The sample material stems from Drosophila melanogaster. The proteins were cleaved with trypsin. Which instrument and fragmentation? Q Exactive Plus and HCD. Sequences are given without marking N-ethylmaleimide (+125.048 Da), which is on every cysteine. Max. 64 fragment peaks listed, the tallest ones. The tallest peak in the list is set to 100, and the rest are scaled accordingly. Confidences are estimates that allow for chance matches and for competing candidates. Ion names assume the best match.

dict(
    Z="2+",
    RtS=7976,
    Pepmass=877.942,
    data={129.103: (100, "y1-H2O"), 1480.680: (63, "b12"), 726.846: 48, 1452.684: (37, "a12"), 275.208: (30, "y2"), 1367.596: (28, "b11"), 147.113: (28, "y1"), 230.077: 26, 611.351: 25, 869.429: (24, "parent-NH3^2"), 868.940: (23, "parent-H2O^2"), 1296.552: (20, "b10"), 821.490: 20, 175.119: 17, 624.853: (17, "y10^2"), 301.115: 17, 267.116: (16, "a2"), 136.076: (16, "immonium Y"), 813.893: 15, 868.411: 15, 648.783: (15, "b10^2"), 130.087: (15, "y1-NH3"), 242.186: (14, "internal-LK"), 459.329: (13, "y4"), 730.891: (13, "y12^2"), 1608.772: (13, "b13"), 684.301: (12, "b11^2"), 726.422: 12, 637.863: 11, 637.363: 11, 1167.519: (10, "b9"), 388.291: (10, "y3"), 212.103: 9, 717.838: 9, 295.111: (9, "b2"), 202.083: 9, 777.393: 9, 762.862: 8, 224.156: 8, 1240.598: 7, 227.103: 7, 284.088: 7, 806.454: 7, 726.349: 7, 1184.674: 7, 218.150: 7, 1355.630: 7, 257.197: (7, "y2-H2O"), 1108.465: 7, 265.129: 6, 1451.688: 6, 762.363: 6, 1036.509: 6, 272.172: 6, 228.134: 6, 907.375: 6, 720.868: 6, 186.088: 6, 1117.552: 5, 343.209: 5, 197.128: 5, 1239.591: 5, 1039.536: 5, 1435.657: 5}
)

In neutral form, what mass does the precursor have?
1753.869 Da, obtained as 2 × (m/z − 1.00728).

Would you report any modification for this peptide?
No, nothing to report.

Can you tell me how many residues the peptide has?
Length: 14 residues.

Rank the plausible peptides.
1) MYPDRDEFLEALKK (confidence 99%)

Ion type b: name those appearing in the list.
b2, b9, b10, b11, b12 and b13.

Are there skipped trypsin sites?
2 altogether: after R5 and K13.

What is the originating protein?
Eukaryotic translation initiation factor 3 subunit A (eIF3a, Q9VN25), residues 756 to 769.